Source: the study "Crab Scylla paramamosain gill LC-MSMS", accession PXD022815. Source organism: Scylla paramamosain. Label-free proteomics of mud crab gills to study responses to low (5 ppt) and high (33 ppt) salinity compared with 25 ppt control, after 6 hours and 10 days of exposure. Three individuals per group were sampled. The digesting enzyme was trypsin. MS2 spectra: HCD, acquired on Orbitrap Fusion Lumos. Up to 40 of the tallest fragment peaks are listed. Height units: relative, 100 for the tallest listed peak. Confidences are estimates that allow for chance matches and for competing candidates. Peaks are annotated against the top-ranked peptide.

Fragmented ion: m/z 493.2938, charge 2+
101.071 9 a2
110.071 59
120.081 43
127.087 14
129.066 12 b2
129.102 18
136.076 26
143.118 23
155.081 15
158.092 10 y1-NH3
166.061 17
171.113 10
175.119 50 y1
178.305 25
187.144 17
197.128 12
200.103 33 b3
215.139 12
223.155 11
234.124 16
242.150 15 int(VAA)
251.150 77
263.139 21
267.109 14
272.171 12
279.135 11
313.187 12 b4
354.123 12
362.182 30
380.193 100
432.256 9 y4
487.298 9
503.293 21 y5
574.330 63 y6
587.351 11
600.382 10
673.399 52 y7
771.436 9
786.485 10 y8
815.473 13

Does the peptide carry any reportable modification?
No modification to report.

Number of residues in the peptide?
Its length is 11 residues.

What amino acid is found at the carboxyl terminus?
Residue: arginine (R).

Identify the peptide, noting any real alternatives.
GAALVAAVASR
Assignment confidence: high, 99%
Alternatives: none found